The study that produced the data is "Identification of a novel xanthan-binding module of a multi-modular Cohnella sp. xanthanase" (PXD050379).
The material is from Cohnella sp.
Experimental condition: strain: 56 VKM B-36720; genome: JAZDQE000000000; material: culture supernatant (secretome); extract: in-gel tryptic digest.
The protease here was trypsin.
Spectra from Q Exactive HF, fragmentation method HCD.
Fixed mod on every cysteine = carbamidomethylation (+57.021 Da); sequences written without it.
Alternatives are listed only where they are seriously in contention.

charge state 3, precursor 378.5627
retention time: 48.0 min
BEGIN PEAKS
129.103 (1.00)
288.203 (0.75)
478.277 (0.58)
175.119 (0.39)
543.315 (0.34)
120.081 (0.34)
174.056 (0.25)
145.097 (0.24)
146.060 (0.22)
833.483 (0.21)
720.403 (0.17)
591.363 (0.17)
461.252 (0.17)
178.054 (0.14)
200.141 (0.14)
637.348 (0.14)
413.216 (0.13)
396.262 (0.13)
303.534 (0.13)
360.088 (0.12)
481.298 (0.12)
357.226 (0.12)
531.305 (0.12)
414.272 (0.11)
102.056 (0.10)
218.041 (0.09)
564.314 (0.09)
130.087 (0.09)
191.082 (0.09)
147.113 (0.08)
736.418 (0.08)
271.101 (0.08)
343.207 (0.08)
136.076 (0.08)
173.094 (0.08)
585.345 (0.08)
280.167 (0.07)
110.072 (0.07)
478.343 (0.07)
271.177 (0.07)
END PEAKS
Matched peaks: 288.203 = y2; 478.277 = y3; 175.119 = y1; 543.315 = b5; 145.097 = a2; 833.483 = y6; 720.403 = y5; 591.363 = y4; 461.252 = y3-NH3; 200.141 = internal AK; 396.262 = b4-H2O; 481.298 = y7++; 414.272 = b4; 102.056 = Imm-E; 173.094 = b2; 271.177 = y2-NH3
Likeliest peptide: TAKLEIW(kyn)LR [probable, 90%]
Chemical formula: C52H88N14O14
Mass error: +5.1 ppm
Intensity explained: 50%
Bonds covered: 7 of 8
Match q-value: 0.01
Precursor neutral mass: 1132.666 Da